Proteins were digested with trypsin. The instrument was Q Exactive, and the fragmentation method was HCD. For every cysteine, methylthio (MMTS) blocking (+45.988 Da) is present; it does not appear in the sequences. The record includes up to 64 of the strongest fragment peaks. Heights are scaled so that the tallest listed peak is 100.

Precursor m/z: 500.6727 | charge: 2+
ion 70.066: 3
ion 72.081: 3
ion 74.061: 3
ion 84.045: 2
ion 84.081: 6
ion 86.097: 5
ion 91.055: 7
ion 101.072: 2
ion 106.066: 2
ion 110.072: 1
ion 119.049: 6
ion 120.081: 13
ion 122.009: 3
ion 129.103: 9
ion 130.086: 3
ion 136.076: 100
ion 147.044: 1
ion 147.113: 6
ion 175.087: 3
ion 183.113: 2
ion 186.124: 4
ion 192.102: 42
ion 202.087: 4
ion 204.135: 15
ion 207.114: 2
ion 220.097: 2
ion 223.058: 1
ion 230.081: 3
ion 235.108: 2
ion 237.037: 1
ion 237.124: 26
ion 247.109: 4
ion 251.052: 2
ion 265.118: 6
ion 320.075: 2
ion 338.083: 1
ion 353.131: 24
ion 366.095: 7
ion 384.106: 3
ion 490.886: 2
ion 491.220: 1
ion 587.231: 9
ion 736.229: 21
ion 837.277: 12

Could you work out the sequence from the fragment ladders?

The precursor, m/z 500.6727 with charge state 2+, has neutral mass 999.331 Da.

Series: y; read from: C-terminus; start: water plus a proton (19.018):
y1 147.113: +128.095 = K
y2 204.135: +57.022 = G
y3 353.131: +148.996 = C(+45.99)
y5 587.231: +234.100 = maybe A + Y, or F + S, or H + P; order not shown
y6 736.229: +148.998 = C(+45.99)
y7 837.277: +101.048 = T
From the end of the y ladder to the whole peptide (MH+): 163.06 = Y

What the steps support is YTC<234.100>CGK; they leave the rest open.

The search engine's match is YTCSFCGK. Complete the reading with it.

234.100: SF, 234.100 by calculation
Whole peptide: calculated 999.332 Da, measured 999.331.

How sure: confident, 99%
Fragment assignments: 74.061: immonium T; 84.081: immonium K-NH3; 120.081: immonium F; 129.103: y1-H2O+; 130.086: y1-NH3+; 136.076: immonium Y; 147.113: y1+; 186.124: y2-H2O+; 204.135: y2+; 207.114: int. SF-CO; 223.058: int. TC-CO; 235.108: int. SF; 237.037: int. CS; 237.124: a2+; 247.109: b2-H2O+; 251.052: int. TC; 265.118: b2+; 320.075: int. TCS-H2O; 338.083: int. TCS; 353.131: y3+; 366.095: int. CSF-H2O; 384.106: int. CSF; 587.231: y5+; 736.229: y6+; 837.277: y7+